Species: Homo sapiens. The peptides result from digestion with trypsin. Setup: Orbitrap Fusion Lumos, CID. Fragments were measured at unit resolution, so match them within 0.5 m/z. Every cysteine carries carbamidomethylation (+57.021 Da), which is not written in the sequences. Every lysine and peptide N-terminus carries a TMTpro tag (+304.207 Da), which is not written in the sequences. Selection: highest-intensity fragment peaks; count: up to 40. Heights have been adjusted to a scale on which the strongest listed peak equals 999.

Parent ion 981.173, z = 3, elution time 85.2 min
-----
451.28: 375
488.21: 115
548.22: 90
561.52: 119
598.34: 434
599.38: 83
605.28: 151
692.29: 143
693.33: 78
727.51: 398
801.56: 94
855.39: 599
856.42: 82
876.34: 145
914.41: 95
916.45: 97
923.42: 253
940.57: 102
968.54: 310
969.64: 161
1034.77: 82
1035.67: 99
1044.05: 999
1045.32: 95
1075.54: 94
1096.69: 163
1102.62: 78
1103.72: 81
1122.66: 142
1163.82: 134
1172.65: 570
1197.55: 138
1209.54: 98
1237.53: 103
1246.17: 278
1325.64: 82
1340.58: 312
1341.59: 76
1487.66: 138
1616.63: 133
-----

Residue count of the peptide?
It has 21 residues.

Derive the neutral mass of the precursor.
Mass (neutral) 2940.497 Da, computed as (m/z − 1.00728) × 3.

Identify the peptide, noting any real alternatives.
* AGGANSNVFSMFEQTQIQEFK (secure, 99%)

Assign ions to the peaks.
451.28 [y1], 598.34 [y2], 727.51 [y3], 855.39 [y4], 968.54 [y5], 1096.69 [y6], 1197.55 [y7], 1325.64 [y8], 801.56 [y10 2+], 876.34 [b7], 488.21 [b8 2+], 1122.66 [b9], 1209.54 [b10], 605.28 [b10 2+], 1340.58 [b11], 1487.66 [b12], 1616.63 [b13], 923.42 [b15 2+], 1044.05 [b17 2+], 1172.65 [b19 2+], 914.41 [b15-H2O 2+], 1246.17 [b20 2+ or y19-H2O 2+], 599.38 [y2 M+1], 856.42 [y4 M+1], 969.64 [y5 M+1], 1341.59 [b11 M+1]

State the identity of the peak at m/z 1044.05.
For m/z 1044.05, the assignment is b17 2+: the first 17 residues (AGGANSNVFSMFEQTQI), charge 2+.